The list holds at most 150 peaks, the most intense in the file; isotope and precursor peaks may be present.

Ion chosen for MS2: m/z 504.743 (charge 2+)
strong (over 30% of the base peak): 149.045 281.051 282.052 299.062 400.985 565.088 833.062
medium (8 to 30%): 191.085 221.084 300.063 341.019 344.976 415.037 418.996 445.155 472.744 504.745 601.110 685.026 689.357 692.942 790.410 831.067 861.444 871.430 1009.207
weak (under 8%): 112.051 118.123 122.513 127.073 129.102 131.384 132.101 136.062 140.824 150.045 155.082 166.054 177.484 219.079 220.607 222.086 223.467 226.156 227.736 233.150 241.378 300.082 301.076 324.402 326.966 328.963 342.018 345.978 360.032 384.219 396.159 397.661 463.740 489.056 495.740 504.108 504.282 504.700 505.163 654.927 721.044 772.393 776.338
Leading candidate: M[+15.9949]ATNRADTL, probable, 90%
Calculated mass: 1007.4706 Da
Explained intensity: 11%
Bond coverage: 5 of 8
Species: Homo sapiens
Stretches of unproven order: N4-D7
Fragment matches:
ion	m/z
y1	132.101
b2-CH4SO	155.082
a2	191.085
b2	219.079
y2	233.150
prec-CH4SO^2	472.744
prec-H2O^2	495.740
prec^2	504.745
y6	689.357
y7-H2O	772.393
b7	776.338
y7	790.410
y8	861.444

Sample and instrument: Sample source (organism): Homo sapiens. Sample conditions: material: primary tumor tissue (rectum); clinical group: rectum adenocarcinoma; extract: HLA class I peptides (W6/32 immunoprecipitation). Proteolytic digestion was not part of the sample preparation. Measured on Orbitrap Ascend.